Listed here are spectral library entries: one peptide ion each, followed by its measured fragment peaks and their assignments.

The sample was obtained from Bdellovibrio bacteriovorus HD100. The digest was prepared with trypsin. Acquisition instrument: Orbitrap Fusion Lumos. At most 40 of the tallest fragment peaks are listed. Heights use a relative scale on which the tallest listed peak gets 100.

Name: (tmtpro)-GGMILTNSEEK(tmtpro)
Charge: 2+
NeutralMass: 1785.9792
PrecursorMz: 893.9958
ions:
  1631.868: 95
  1629.858: 28
  1625.851: 100
  1614.846: 19
  1557.825: 15
  1554.811: 8
  1536.801: 6
  1482.778: 19
  1425.754: 7  # y10
  1336.669: 29  # b10
  1237.693: 14  # y8
  1207.629: 22  # b9
  1156.048: 5
  1124.607: 47  # y7
  1078.591: 12  # b8
  1011.526: 63  # y6
  991.556: 21  # b7
  910.480: 24  # y5
  884.989: 24  # prec-H2O²⁺
  877.512: 35  # b6
  833.496: 5
  796.437: 28  # y4
  776.465: 73  # b5
  748.470: 6  # a5
  745.203: 6
  709.403: 18  # y3
  663.381: 88  # b4
  635.385: 20  # a4
  580.362: 34  # y2
  550.297: 77  # b3
  522.301: 18  # a3
  451.320: 52  # y1
  419.257: 19  # b2
  388.287: 8
  362.236: 18  # b1
  322.239: 5
  305.214: 18  # whole tag
  230.170: 24
  226.833: 10
  226.818: 67
Probability correct: 0.99